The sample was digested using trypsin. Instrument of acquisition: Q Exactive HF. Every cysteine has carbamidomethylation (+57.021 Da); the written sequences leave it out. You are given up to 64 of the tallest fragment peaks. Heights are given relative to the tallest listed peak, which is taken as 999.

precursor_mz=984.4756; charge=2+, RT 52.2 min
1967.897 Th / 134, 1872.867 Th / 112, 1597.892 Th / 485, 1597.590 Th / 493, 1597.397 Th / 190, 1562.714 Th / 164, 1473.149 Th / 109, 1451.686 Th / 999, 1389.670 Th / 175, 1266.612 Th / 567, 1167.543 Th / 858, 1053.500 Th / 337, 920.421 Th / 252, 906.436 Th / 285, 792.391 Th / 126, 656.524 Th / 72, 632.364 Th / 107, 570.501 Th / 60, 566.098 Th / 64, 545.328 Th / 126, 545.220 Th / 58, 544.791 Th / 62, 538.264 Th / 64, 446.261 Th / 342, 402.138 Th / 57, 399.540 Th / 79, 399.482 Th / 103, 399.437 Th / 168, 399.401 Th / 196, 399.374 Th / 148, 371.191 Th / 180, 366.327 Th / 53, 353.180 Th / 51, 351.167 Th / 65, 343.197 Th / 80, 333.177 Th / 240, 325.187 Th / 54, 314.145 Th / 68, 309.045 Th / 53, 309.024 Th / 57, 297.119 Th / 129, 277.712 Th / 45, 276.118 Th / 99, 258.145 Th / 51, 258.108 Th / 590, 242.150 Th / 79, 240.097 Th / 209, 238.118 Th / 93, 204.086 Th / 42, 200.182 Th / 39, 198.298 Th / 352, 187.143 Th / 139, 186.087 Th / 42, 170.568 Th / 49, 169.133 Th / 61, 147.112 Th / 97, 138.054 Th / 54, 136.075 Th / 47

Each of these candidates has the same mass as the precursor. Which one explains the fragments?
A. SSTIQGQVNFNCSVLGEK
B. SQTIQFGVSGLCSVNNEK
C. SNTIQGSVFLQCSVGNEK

The answer is A. In terms of matched b and y ions, the counts are 12 for A, 1 for B and 1 for C.

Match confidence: 99%
Fragment ions:
* 147.112 = y1
* 333.177 = y3
* 446.261 = y4
* 545.328 = y5
* 632.364 = y6
* 792.391 = y7
* 906.436 = y8
* 1053.500 = y9
* 1167.543 = y10
* 1266.612 = y11
* 1451.686 = y13
* 276.118 = b3
* 258.145 = y2-H2O
* 1562.714 = y14-NH3
* 258.108 = b3-H2O
* 371.191 = b4-H2O
* 186.087 = int(QG)
* 242.150 = int(IQ)
* 314.145 = int(QGQ)
* 325.187 = int(TIQ-H2O)
* 343.197 = int(TIQ)